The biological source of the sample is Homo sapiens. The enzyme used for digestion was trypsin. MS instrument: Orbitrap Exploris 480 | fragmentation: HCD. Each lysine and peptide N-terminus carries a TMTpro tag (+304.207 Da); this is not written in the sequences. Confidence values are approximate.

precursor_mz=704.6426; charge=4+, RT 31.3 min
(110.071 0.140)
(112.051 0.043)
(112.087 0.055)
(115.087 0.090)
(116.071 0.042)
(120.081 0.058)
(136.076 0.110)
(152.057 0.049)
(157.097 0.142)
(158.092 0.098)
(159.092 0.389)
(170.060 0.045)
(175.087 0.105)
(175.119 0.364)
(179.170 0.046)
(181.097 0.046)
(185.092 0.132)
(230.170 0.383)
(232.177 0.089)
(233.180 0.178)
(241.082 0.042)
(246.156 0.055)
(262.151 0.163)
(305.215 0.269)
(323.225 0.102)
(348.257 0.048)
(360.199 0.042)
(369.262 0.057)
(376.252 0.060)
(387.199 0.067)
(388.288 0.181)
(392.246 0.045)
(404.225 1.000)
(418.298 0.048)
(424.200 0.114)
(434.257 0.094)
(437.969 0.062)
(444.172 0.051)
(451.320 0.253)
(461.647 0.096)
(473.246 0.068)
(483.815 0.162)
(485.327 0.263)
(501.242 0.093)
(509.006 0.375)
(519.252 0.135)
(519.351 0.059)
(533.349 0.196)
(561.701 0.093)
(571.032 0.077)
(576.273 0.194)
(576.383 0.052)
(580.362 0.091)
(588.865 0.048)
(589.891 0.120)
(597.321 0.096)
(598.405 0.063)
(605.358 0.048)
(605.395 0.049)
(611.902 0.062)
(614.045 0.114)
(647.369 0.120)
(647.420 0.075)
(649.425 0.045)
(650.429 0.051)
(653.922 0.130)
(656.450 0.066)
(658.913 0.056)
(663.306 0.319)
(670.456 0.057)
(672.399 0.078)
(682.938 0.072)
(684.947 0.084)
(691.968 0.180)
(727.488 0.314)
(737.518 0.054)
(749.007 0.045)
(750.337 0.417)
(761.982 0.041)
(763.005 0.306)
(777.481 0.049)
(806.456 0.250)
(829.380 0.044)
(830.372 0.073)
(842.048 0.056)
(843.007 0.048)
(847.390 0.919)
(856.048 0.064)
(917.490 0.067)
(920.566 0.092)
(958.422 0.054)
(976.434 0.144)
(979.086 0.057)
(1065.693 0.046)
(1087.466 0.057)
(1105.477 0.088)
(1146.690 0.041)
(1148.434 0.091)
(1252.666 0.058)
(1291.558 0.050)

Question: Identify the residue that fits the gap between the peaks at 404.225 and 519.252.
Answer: Peak-to-peak difference 115.027; matches asparagine (N) with deamidation, residue mass 115.027.

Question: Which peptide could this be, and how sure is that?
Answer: KKAAAAAWEEPSSGN[Deamidated]GTAR
Chance of being right: 0.99
Other candidates: nothing close

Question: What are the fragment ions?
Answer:
112.09	immonium R-NH3
157.10	internal PS-CO
158.09	y1-NH3+
159.09	immonium W
175.12	y1+
185.09	internal PS
246.16	y2+
305.22	intact tag
369.26	b1++
387.20	y4-NH3+
404.23	y4+
424.20	y9++
437.97	b4+++
444.17	internal PSSGN[Deamidated]
461.65	b5+++
485.33	b6+++
501.24	y5-H2O+
509.01	b7+++
519.25	y5+
571.03	b8+++
576.27	y6+
614.05	b9+++
656.45	b4++
663.31	y7+
691.97	b5++
727.49	b6++
737.52	b1+
750.34	y8+
763.01	b7++
829.38	y9-H2O+
830.37	y9-NH3+
847.39	y9+
856.05	b8++
920.57	b9++
958.42	y10-H2O+
976.43	y10+
1087.47	y11-H2O+
1105.48	y11+
1291.56	y12+